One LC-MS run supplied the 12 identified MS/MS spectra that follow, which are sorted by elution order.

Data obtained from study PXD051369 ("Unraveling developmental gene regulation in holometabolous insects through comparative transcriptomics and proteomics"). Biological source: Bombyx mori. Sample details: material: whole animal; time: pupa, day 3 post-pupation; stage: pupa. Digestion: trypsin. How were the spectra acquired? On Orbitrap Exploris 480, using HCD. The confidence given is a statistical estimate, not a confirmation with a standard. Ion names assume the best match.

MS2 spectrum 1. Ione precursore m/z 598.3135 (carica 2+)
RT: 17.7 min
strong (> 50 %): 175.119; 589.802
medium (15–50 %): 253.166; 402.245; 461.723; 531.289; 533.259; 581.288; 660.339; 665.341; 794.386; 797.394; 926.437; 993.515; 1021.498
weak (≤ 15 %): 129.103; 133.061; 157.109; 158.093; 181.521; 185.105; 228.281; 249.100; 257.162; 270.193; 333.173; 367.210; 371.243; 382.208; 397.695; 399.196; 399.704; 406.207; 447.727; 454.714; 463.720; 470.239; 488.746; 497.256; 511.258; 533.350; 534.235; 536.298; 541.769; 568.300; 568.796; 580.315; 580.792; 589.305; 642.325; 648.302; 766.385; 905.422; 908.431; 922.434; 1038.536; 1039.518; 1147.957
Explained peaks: y1 (175.119) | y3 (402.245) | y4 (531.289) | y5 (660.339) | y6 (797.394) | y6 2+ (399.196) | y7 (926.437) | y7 2+ (463.720) | y8 2+ (541.769) | b2 (270.193) | b4 (536.298) | b5 (665.341) | b5 2+ (333.173) | b6 (794.386) | b6 2+ (397.695) | b7 (922.434) | b7 2+ (461.723) | b8 (1021.498) | b8 2+ (511.258) | y1-H2O (157.109) | y1-NH3 (158.093) | y2-NH3 (257.162) | y5-H2O (642.325) | y7-H2O (908.431) | y7-H2O 2+ (454.714) | y8-NH3 2+ (533.259) | b2-NH3 (253.166) | b3-NH3 (382.208) | b5-NH3 (648.302) | b7-NH3 (905.422) | a3 (371.243) | a6 (766.385) | a8 (993.515) | parent-H2O 2+ (589.305) | parent-NH3 2+ (589.802)
Peptide call: LREHEEQVR
Probability correct: 99%
Monoisotopic mass: 1194.6105 Da | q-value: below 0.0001 | Protein match: Stathmin (692907, A0A8R2C7C4) | Taxon: Bombyx mori

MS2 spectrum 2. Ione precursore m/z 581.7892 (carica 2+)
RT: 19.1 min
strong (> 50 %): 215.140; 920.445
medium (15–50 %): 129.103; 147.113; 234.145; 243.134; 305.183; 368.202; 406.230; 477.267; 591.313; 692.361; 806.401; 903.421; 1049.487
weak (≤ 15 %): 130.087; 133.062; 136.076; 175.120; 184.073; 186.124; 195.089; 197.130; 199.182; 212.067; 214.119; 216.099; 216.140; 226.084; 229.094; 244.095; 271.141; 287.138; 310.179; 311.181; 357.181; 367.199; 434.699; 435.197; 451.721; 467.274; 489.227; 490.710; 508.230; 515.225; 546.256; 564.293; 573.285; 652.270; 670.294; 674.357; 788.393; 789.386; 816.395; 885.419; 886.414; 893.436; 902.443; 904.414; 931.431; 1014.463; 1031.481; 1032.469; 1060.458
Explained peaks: y1 (147.113) | y2 (234.145) | y3 (305.183) | y4 (406.230) | y5 (477.267) | y6 (591.313) | y7 (692.361) | y8 (806.401) | y9 (920.445) | y10 (1049.487) | b2 (243.134) | b3 (357.181) | y1-H2O (129.103) | y1-NH3 (130.087) | y8-H2O (788.393) | y9-H2O (902.443) | y9-NH3 (903.421) | y9-H2O 2+ (451.721) | y10-H2O (1031.481) | y10-NH3 (1032.469) | a2 (215.140) | internal-NT (216.099) | internal-EN-H2O (226.084) | internal-NN (229.094) | internal-EN (244.095) | internal-TNA (287.138)
Peptide call: LENNTNATASK
Probability correct: 99%
Monoisotopic mass: 1161.5626 Da | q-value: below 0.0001 | Protein match: FK506-binding protein (FKBP45, Q4JI71) | Taxon: Bombyx mori

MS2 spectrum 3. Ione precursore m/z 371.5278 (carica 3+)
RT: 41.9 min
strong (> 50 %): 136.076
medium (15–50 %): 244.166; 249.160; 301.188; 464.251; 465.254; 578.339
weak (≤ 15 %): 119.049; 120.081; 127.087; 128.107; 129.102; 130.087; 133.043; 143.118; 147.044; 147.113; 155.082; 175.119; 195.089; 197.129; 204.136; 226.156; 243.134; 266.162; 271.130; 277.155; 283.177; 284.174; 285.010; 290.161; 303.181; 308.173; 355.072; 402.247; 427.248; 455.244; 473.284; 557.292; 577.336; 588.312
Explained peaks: y1 (147.113) | y2 (284.174) | y4 (557.292) | b2 (195.089) | b3 (308.173) | b4 (455.244) | y1-H2O (129.102) | y1-NH3 (130.087) | y2-H2O (266.162) | b3-H2O (290.161) | a4 (427.248) | immonium F (120.081) | immonium C(cam) (133.043)
Peptide call: HGLFTC[+57.0215]IHK
Probability correct: 90%
Monoisotopic mass: 1111.5597 Da | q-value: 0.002 | Protein match: GMP reductase (A0A8R2AR31) | Taxon: Bombyx mori

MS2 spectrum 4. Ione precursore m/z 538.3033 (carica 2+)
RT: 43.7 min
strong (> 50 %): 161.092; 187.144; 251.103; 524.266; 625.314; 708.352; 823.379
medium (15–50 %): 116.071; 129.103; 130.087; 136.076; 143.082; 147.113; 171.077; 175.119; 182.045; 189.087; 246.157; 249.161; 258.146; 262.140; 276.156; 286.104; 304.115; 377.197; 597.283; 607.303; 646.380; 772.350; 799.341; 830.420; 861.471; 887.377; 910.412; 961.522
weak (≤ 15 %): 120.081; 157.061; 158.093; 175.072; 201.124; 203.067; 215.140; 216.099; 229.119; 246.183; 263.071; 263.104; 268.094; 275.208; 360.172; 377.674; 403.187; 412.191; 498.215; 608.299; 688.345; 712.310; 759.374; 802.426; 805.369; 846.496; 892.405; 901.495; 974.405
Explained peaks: y1 (147.113) | y2 (246.183) | y6 (646.380) | y8 (861.471) | b2 (215.140) | y1-H2O (129.103) | y1-NH3 (130.087) | a2 (187.144)
Peptide call: TISQATEVVK
Probability correct: 90%
Monoisotopic mass: 1074.5921 Da | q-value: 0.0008 | Protein match: Mitochondrial import inner membrane translocase subunit TIM44 (A0A8R2ATN2) | Taxon: Bombyx mori
Another precursor seems to contribute: TSDM[+15.9949]TFMAR, 2+, precursor 538.23. Ions: y1 (175.119) | b2 (189.087) | y2 (246.157) | b3 (304.115) | y3 (377.197) | y4 (524.266) | y5 (625.314) | y6 (772.350) | y7 (887.377) | y8 (974.405)

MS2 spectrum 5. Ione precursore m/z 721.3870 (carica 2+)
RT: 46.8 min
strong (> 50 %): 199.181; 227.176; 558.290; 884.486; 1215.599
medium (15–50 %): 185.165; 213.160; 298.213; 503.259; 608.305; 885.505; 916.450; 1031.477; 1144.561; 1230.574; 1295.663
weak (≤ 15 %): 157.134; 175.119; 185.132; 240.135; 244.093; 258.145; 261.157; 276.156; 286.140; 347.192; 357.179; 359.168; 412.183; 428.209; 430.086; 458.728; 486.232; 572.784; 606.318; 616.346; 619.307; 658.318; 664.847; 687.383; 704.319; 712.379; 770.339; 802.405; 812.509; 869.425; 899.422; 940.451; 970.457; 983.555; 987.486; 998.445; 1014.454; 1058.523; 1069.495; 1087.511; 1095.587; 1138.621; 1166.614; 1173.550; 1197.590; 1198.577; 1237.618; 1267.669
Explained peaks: y2 (276.156) | y3 (347.192) | y5 (558.290) | y8 (916.450) | y8 2+ (458.728) | y9 (1031.477) | y10 (1144.561) | y10 2+ (572.784) | y11 (1215.599) | y11 2+ (608.305) | y12 2+ (664.847) | b2 (227.176) | b3 (298.213) | b8 (884.486) | b10 (1095.587) | b11 (1166.614) | b12 (1295.663) | y2-H2O (258.145) | y8-NH3 (899.422) | y9-NH3 (1014.454) | y11-H2O (1197.590) | y11-NH3 (1198.577) | a2 (199.181) | a11 (1138.621) | a12 (1267.669) | parent-H2O 2+ (712.379) | internal-DSR (359.168) | internal-PNAE (412.183)
Peptide call: LIAIDSRDPNAEK
Probability correct: 99%
Monoisotopic mass: 1440.7573 Da | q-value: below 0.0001

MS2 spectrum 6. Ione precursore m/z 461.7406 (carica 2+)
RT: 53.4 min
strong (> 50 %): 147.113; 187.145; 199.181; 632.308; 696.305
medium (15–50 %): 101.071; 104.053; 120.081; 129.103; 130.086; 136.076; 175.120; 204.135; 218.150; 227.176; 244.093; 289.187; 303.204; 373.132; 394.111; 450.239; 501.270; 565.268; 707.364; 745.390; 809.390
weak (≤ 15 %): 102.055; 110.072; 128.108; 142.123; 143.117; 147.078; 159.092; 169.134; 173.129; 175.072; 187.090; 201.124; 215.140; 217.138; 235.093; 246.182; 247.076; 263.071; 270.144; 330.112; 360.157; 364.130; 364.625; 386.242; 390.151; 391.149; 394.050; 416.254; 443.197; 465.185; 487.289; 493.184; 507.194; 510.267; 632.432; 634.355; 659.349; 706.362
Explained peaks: y1 (147.113) | y2 (204.135) | y3 (303.204) | y4 (450.239) | y5 (565.268) | y6 (696.305) | y7 (809.390) | b2 (227.176) | y1-H2O (129.103) | y1-NH3 (130.086) | y4-CH4SO (386.242) | y5-CH4SO (501.270) | y6-CH4SO (632.308) | y7-CH4SO (745.390) | a2 (199.181) | internal-LMD (360.157) | internal-MDM[+15.9949] (394.111) | internal-MDM[+15.9949]V (493.184) | internal-LMDM[+15.9949] (507.194) | immonium M (104.053)
Peptide call: ILMDM[+15.9949]VGK
Probability correct: 99%
Monoisotopic mass: 921.4664 Da | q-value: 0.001 | Protein match: Odorant binding protein (fmxg11J9, C0SQ82) | Taxon: Bombyx mori

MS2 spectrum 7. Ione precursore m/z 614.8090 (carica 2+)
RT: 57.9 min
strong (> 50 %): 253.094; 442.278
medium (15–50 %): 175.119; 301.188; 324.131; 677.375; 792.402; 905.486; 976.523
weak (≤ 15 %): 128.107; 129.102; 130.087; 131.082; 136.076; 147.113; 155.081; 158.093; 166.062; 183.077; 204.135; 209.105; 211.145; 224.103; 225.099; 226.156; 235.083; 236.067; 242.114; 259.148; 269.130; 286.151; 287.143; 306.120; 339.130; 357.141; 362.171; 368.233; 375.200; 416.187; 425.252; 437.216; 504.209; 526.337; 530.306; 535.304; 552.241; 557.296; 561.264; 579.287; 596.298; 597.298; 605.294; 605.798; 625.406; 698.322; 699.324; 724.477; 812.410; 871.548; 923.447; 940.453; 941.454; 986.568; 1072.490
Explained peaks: y1 (175.119) | y5 (530.306) | y6 (677.375) | y7 (792.402) | y8 (905.486) | y9 (976.523) | y10 2+ (557.296) | b2 (253.094) | b3 (324.131) | b4 (437.216) | b5 (552.241) | y1-NH3 (158.093) | y2-NH3 (286.151) | b2-H2O (235.083) | b3-H2O (306.120) | a2 (225.099) | parent-H2O 2+ (605.798) | internal-HA (209.105)
Peptide call: DHALDFGAVQR
Probability correct: 99%
Monoisotopic mass: 1227.5996 Da | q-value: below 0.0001 | Protein match: Phosphoribosylformylglycinamidine synthase (A0A8R1WNH8) | Taxon: Bombyx mori

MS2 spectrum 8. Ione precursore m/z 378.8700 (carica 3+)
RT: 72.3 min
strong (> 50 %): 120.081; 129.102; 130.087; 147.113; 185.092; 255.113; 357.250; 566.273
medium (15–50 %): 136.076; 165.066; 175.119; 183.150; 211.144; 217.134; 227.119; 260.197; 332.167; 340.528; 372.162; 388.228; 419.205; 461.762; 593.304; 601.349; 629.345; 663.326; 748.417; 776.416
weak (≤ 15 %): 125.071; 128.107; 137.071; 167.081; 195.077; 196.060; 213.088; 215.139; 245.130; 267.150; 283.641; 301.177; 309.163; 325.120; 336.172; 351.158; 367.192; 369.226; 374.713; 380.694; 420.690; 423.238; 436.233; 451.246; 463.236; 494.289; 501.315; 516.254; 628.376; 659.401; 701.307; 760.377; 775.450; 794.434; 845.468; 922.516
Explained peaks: y1 (147.113) | y2 (260.197) | y3 (357.250) | y5 (628.376) | y6 (775.450) | y6 2+ (388.228) | y7 (922.516) | y7 2+ (461.762) | y8 3+ (340.528) | b2 (213.088) | b5 (663.326) | b5 2+ (332.167) | y1-H2O (129.102) | y1-NH3 (130.087) | b2-H2O (195.077) | a2 (185.092) | internal-PI-CO (183.150) | internal-PI (211.144) | internal-PF-CO (217.134) | internal-PF (245.130) | internal-FRD (419.205) | internal-FFR (451.246) | internal-FRDP (516.254) | internal-FFRD (566.273) | internal-PFFRDP (760.377) | immonium F (120.081)
Peptide call: DPFFRDPIK
Probability correct: 99%
Monoisotopic mass: 1133.5869 Da | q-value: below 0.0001

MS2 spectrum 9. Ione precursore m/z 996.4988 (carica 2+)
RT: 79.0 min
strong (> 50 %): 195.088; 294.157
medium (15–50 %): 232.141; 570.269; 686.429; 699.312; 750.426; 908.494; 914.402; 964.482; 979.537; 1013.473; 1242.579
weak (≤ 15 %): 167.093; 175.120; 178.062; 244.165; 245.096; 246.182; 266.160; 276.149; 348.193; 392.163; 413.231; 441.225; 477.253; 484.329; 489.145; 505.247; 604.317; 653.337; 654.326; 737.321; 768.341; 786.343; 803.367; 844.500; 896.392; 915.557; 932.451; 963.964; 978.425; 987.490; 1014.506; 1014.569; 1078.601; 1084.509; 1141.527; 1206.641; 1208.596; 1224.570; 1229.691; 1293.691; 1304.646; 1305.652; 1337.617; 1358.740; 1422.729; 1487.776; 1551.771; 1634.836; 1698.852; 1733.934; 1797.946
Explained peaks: y2 (246.182) | y6 (750.426) | y8 (908.494) | y9 (979.537) | y10 (1078.601) | y12 (1293.691) | y13 (1422.729) | y14 (1551.771) | y15 (1698.852) | b2 (195.088) | b3 (294.157) | b4 (441.225) | b5 (570.269) | b6 (699.312) | b7 (786.343) | b8 (914.402) | b9 (1013.473) | b10 (1084.509) | b11 (1141.527) | b12 (1242.579) | y6-CH4SO (686.429) | y8-CH4SO (844.500) | y12-CH4SO (1229.691) | y13-CH4SO (1358.740) | y14-CH4SO (1487.776) | b3-H2O (276.149) | b7-H2O (768.341) | b8-H2O (896.392) | b12-H2O (1224.570) | a2 (167.093) | a3 (266.160) | a4 (413.231) | parent-H2O 2+ (987.490) | internal-PM[+15.9949] (245.096) | internal-PM[+15.9949]F (392.163) | internal-PM[+15.9949]FI (505.247) | internal-PM[+15.9949]FIV (604.317)
Peptide call: GHVFEESQVAGTPM[+15.9949]FIVK
Probability correct: 99%
Monoisotopic mass: 1990.9822 Da | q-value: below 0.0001

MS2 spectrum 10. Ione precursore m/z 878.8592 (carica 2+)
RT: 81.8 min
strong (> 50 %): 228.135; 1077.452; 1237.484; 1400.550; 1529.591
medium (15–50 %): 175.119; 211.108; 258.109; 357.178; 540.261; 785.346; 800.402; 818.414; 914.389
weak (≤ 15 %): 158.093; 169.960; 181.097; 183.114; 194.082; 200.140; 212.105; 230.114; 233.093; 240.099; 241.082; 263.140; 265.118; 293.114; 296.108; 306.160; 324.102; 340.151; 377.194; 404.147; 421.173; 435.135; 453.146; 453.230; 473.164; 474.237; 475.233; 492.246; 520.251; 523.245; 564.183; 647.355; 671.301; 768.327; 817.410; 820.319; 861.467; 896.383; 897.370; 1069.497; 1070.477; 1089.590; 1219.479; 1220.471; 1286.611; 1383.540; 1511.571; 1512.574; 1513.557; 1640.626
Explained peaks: y1 (175.119) | y2 (306.160) | y3 (453.230) | y4 (540.261) | y5 (671.301) | y6 (785.346) | y7 (914.389) | y8 (1077.452) | y9 (1237.484) | y10 (1400.550) | y11 (1529.591) | b2 (228.135) | b3 (357.178) | y1-NH3 (158.093) | y6-NH3 (768.327) | y7-H2O (896.383) | y7-NH3 (897.370) | y9-H2O (1219.479) | y11-H2O (1511.571) | y11-NH3 (1512.574) | y12-NH3 (1640.626) | y12-H2O 2+ (820.319) | b2-NH3 (211.108) | b3-NH3 (340.151) | a2 (200.140) | internal-QE-CO (230.114) | internal-QE-H2O (240.099) | internal-QE (258.109) | internal-EY-CO (265.118) | internal-EY (293.114) | internal-YC[+57.0215]-CO (296.108) | internal-YC[+57.0215] (324.102) | internal-QEY (421.173) | internal-EYC[+57.0215]-H2O (435.135) | internal-EYC[+57.0215] (453.146)
Peptide call: VQEYC[+57.0215]YENMSFMR
Probability correct: 99%
Monoisotopic mass: 1755.7055 Da | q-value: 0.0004 | Protein match: Eukaryotic initiation factor 5C (778502, A0FDQ2) | Taxon: Bombyx mori

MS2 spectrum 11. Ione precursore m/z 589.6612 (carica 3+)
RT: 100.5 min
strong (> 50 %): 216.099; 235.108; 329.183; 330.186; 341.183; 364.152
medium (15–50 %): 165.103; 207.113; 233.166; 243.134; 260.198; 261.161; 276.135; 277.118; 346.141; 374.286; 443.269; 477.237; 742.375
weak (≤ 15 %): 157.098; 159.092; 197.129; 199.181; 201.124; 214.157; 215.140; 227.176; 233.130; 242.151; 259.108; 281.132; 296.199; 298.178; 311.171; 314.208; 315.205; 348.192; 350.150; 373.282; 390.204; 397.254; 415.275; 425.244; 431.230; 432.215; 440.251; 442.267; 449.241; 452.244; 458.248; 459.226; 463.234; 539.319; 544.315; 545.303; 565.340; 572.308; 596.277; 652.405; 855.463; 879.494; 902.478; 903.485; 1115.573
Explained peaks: y2 (260.198) | y3 (397.254) | y6 (742.375) | y7 (855.463) | y9 (1115.573) | b3 (298.178) | b5 (539.319) | b6 (652.405) | a2 (157.098)
Peptide call: SPLLQLPYITEDHLK
Probability correct: 90%
Monoisotopic mass: 1765.9614 Da | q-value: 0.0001 | Protein match: DnaJ-19 (101738661, H6VTQ9) | Taxon: Bombyx mori

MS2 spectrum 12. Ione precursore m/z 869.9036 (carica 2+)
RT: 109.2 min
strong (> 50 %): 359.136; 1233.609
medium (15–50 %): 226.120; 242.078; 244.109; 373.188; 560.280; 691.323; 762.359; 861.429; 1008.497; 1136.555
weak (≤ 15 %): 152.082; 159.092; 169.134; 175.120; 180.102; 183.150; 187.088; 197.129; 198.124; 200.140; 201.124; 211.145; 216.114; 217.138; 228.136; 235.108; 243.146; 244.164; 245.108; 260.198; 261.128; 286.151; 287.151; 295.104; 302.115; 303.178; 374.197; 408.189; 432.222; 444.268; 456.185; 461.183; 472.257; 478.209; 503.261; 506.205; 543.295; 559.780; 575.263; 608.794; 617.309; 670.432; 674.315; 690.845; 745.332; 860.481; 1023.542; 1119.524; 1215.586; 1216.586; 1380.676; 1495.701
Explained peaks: y1 (175.120) | y2 (303.178) | y3 (432.222) | y4 (503.261) | y5 (560.280) | y6 (691.323) | y7 (762.359) | y8 (861.429) | y9 (1008.497) | y10 (1136.555) | y11 (1233.609) | y11 2+ (617.309) | y12 (1380.676) | y12 2+ (690.845) | y13 (1495.701) | b2 (244.109) | b3 (359.136) | b4 (506.205) | y2-NH3 (286.151) | y7-NH3 (745.332) | y10-NH3 (1119.524) | y10-H2O 2+ (559.780) | y11-NH3 (1216.586) | y11-NH3 2+ (608.794) | a2 (216.114) | a4 (478.209) | internal-PQ-CO (198.124) | internal-PQ (226.120) | internal-WD (302.115) | internal-FPQ (373.188) | internal-PQFV (472.257) | internal-PQFVA (543.295) | immonium W (159.092)
Peptide call: GWDFPQFVAMGAEQR
Probability correct: 99%
Monoisotopic mass: 1737.7933 Da | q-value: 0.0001